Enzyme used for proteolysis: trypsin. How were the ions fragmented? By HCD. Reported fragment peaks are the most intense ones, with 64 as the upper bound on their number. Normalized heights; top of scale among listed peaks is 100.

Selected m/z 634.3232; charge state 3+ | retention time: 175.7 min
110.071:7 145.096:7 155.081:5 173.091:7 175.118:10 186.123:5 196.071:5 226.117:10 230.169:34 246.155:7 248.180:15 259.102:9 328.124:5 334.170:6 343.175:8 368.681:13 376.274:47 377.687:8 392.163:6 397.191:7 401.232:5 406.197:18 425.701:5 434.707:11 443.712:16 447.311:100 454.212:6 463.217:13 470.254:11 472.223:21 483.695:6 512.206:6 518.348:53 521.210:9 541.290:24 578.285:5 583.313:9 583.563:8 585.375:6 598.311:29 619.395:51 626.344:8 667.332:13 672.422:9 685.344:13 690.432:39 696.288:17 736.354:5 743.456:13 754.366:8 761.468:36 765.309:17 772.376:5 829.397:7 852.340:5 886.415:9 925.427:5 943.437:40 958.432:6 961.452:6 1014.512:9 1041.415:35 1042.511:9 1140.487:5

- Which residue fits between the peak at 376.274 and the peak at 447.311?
  A residue mass of 71.037, that of alanine (A), matches the observed gap of 71.037.

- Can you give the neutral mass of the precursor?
  1899.948 Da, from (m/z − 1.00728) × 3.

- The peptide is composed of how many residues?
  It has 18 residues.

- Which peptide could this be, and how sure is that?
  [TMT6plex]-GGGS[Phospho]AGSSGGGVAATAAK[TMT6plex] (99%)

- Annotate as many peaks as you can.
  y1 = 376.27, y2 = 447.31, y3 = 518.35, y4 = 619.40, y5 = 690.43, y6 = 761.47, b3 = 401.23, b6 = 696.29, b11 = 1041.42, b12 = 1140.49, y5-H2O = 672.42, y6-H2O = 743.46, b4-H3PO4 = 470.25, b5-H3PO4 = 541.29, b6-H3PO4 = 598.31, b7-H3PO4 = 685.34, b7-H2O = 765.31, b8-H3PO4 = 772.38, b8-H2O = 852.34, b9-H3PO4 = 829.40, b10-H3PO4 = 886.42, b11-H3PO4 = 943.44, b12-H3PO4 = 1042.51, internal-AT-CO = 145.10, internal-AT-H2O = 155.08, internal-AT = 173.09, internal-SGGG = 259.10, intact tag = 230.17

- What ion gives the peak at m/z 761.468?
  The identity of the m/z 761.468 peak is y6: the last 6 residues (AATAAK), charge 1+.

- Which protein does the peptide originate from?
  Cilia- and flagella-associated protein 54 (CFAP54, A8J666), residues 2647 to 2664; number of other genes with the same peptide: 1.

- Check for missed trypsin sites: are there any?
  Zero.